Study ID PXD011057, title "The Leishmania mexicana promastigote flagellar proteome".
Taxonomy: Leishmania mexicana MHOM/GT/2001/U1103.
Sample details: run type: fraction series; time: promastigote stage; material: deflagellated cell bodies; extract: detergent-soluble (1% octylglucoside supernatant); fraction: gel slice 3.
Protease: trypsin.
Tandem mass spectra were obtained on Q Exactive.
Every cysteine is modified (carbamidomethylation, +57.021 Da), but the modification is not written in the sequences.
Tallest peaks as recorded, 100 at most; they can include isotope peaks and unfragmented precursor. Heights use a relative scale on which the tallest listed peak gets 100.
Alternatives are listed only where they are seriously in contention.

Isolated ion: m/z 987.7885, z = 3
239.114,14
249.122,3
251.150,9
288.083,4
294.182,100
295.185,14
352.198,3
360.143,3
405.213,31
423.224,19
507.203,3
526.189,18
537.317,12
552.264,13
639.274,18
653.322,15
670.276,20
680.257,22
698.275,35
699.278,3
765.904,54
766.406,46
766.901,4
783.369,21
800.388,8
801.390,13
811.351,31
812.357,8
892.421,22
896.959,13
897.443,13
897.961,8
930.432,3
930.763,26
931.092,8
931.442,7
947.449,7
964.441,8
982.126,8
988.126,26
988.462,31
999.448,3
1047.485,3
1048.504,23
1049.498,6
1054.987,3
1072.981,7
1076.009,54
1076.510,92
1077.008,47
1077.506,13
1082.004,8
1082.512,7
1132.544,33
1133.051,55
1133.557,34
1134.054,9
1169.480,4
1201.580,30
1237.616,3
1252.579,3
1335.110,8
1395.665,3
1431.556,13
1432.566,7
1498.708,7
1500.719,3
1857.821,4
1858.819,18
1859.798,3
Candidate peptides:
* ATN[+0.9840]GDTHLGGEDFDNRLVTFFTEEFK - likely
What each peak is:
y2 294.18
y3 423.22
y4 552.26
y5 653.32
y6 800.39
y7 947.45
y8 1048.50
y12++ 765.90
y14++ 896.96
y17++ 1047.49
y18++ 1076.01
y19++ 1132.54
b7 698.28
b8 811.35
b12 1169.48
b14 1431.56
y3-H2O 405.21
y6-NH3 783.37
y7-NH3 930.43
b7-H2O 680.26
b19-NH3++ 999.45
b20-NH3++ 1072.98
a7 670.28
prec-NH3+++ 982.13
internal TH 239.11
internal TF 249.12
internal HL 251.15
internal N[+0.9840]GD 288.08
internal THL 352.20
internal TEE 360.14
y2 isotope 295.19
b7 isotope 699.28
y12++ isotope 766.41
y12++ 2nd isotope 766.90
b8 isotope 812.36
y8 isotope 1049.50
y18++ isotope 1076.51
y18++ 2nd isotope 1077.01
y18++ 3rd isotope 1077.51
y19++ isotope 1133.05
y19++ 2nd isotope 1133.56
y19++ 3rd isotope 1134.05
b14 isotope 1432.57